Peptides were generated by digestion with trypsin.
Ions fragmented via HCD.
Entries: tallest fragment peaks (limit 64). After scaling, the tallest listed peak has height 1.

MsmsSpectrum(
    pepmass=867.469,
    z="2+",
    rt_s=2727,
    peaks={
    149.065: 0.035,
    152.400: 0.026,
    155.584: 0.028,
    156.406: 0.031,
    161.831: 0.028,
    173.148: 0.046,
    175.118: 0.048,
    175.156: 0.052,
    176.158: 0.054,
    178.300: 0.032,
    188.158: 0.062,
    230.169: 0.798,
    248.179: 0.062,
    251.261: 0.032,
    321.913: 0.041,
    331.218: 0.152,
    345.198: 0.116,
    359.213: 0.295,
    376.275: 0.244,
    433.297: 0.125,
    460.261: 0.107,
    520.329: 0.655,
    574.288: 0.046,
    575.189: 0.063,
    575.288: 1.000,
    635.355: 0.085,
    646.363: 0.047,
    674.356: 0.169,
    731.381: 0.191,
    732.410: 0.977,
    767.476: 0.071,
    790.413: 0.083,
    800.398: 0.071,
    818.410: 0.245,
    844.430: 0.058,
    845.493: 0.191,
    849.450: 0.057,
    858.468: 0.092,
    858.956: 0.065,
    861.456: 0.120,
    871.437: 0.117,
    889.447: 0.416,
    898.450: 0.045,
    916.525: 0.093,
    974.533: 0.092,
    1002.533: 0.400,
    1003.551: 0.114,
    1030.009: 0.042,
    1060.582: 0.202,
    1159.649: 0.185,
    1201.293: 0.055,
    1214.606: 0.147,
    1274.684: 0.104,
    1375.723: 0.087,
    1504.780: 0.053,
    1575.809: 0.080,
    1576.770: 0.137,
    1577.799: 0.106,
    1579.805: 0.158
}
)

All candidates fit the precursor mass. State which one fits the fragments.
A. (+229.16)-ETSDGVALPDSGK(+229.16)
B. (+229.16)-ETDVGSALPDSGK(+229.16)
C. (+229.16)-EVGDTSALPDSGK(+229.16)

B, i.e. (+229.16)-ETDVGSALPDSGK(+229.16).

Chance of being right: 0.99
Explained peaks: 376.275 -> y1 | 433.297 -> y2 | 520.329 -> y3 | 635.355 -> y4 | 732.410 -> y5 | 845.493 -> y6 | 916.525 -> y7 | 1003.551 -> y8 | 1060.582 -> y9 | 1159.649 -> y10 | 1274.684 -> y11 | 1375.723 -> y12 | 359.213 -> b1 | 460.261 -> b2 | 575.288 -> b3 | 674.356 -> b4 | 731.381 -> b5 | 818.410 -> b6 | 889.447 -> b7 | 1002.533 -> b8 | 1214.606 -> b10 | 800.398 -> b6-H2O | 871.437 -> b7-H2O | 331.218 -> a1 | 646.363 -> a4 | 790.413 -> a6 | 861.456 -> a7 | 974.533 -> a8 | 858.468 -> parent-H2O^2 | 858.956 -> parent-NH3^2 | 230.169 -> tag ion